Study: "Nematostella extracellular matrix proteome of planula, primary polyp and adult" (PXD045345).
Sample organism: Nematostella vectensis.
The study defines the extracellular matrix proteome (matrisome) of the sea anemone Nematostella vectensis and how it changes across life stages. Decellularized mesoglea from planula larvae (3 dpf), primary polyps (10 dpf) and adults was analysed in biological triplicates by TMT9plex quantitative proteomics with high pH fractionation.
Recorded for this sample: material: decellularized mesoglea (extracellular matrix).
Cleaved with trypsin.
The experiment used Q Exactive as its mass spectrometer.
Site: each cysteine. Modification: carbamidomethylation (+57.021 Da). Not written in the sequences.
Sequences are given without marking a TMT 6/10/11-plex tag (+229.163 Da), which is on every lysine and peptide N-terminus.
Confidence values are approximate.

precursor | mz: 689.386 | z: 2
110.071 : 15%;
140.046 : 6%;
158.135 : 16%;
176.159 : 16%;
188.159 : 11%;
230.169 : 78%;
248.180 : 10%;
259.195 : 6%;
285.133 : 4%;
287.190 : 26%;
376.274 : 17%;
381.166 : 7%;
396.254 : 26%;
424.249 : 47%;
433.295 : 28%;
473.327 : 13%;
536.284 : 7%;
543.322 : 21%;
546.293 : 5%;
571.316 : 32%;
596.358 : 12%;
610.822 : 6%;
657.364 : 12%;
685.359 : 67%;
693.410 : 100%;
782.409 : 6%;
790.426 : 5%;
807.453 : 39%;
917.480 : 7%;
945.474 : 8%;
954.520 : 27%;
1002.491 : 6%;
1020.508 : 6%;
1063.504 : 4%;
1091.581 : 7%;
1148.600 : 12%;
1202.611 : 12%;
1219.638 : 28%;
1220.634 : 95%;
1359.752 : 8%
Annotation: y1 +K at 376.274 | y2 +G at 433.295 | y3 +Y at 596.358 | y4 +P at 693.410 | y5 +N at 807.453 | y6 +F at 954.520 | y7 +H at 1091.581 | y7++ at 546.293 | b1 +G at 287.190 | b2 +H at 424.249 | b3 +F at 571.316 | b4 +N at 685.359 | b5 +P at 782.409 | b6 +Y at 945.474 | b7 +G at 1002.491 | y5-NH3 at 790.426 | a1 at 259.195 | a2 at 396.254 | a3 at 543.322 | a4 at 657.364 | a6 at 917.480 | internal HF at 285.133 | H immonium at 110.071 | tag ion at 230.169
Top hit: GHFNPYGK
Estimated probability: 99%
Elemental formula: C59[13C]8H98N14[15N]2O15 | Theoretical neutral mass: 1376.7607 Da | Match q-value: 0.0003 | Protein: Superoxide dismutase copper/zinc binding domain-containing protein (NEMVEDRAFT_v1g3582, A7RX84) | Protein positions: 34-41 | Organism: Nematostella vectensis | Observed mass: 1376.757 Da